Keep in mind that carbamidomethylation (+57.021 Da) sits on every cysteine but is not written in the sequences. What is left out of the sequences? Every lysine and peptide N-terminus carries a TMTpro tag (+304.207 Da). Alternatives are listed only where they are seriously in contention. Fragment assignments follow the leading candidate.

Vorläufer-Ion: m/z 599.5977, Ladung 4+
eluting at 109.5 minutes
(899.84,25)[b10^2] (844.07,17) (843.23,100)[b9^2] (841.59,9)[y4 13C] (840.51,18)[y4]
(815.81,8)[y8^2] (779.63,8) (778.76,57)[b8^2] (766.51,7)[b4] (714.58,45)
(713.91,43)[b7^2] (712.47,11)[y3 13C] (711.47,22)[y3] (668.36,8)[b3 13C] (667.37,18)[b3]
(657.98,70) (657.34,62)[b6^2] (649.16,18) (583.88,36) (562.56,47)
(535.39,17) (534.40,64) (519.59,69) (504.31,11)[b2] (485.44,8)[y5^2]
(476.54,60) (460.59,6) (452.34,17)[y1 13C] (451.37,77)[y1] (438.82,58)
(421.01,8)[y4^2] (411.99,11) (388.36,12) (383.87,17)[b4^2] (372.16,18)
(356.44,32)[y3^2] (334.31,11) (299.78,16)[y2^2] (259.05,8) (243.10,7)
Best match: QAYVDKLEELM(ox)K, probability 99%
Theoretical neutral mass: 2394.3650 Da
Explained intensity: 50%
Bonds covered: 9 of 11
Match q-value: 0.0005
Organism: Homo sapiens
Neutral mass: 2394.362 Da
Residues the ladder does not order: Q1-A2, D5-K6

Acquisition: Organism of origin: Homo sapiens. Conditions of this sample: strain: HEK293T; material: cell lysate, soluble fraction after heating; treatment: thermal gradient 42-62 °C (PISA); fraction: 2. Enzymatic digestion was performed using trypsin. Instrument: Orbitrap Eclipse; fragmentation: CID. MS2 resolution: low (0.5 m/z tolerance).